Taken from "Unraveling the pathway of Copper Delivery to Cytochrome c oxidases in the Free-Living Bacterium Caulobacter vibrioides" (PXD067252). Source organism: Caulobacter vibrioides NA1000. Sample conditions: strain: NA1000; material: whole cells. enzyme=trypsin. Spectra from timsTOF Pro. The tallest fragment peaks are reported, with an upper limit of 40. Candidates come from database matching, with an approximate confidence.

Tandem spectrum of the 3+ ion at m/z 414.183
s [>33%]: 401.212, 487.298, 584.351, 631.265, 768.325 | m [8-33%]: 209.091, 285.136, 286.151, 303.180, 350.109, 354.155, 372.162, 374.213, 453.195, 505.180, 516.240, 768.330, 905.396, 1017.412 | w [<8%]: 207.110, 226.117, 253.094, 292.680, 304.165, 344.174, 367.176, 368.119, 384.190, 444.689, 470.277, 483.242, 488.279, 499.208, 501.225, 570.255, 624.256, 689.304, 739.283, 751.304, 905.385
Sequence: TSFHHDDPER (near certain, 99%)
Modified residues: none
Theoretical neutral mass: 1239.5269 Da
Bond coverage: 7 of 9
Source protein: Probable chemoreceptor glutamine deamidase CheD (cheD, B8GZ98)
Position in protein: 2-11
Residues whose order the peaks leave open: S2-F3, E9-R10
Peaks accounted for: 253.09 is internal-HD, 285.14 is internal-FH, 286.15 is y2-H2O, 304.17 is y2, 368.12 is internal-HDD, 384.19 is y3-NH3, 401.21 is y3, 444.69 is y7-NH3++, 453.20 is y7++, 499.21 is y4-NH3, 505.18 is internal-HHDD, 516.24 is y4, 570.26 is y9++, 631.27 is y5, 751.30 is y6-NH3, 768.33 is y6, 905.39 is y7